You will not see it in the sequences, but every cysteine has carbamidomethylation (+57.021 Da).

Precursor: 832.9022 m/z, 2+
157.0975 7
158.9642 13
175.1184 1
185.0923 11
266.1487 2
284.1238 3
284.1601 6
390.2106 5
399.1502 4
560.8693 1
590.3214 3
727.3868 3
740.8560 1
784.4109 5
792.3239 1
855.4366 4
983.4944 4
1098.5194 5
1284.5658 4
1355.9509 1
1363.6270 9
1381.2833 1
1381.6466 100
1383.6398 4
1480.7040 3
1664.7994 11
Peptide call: SPVPGEDQAGHTVSQR
Assignment confidence: 0.99
Chemical formula: C68H109N23O26 | Calculated mass: 1663.7914 Da | Precursor mass error: -0.9 ppm | From protein: NADH-ubiquinone reductase complex 1 MLRQ subunit (BJF96_g216, A0A2J8F1I8) | Protein positions: 18-33 | Species: Verticillium dahliae
Fragment assignments:
1381.6466	y13
185.0923	b2
1664.7994	precursor
1363.6270	y13-18
157.0975	a2
284.1601	b3
390.2106	y3
784.4109	y7
1098.5194	y10
983.4944	y9
399.1502	internal-PGED
855.4366	y8
590.3214	y5
284.1238	internal-PGE
727.3868	y6
1480.7040	y14
266.1487	b3-18
175.1184	y1
740.8560	y14^2+

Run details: Organism of origin: Verticillium dahliae JR2. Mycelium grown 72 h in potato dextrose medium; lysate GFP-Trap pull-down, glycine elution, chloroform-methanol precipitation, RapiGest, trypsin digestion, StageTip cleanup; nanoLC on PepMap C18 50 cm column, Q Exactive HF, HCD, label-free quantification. Recorded for this sample: strain: JR2; material: mycelium; medium: potato dextrose medium; time: 72 h growth; extract: GFP-Trap affinity pull-down. Proteins were cut into peptides with trypsin. For these measurements the instrument was Q Exactive HF. Note that fragments of known charge are reported as if singly charged.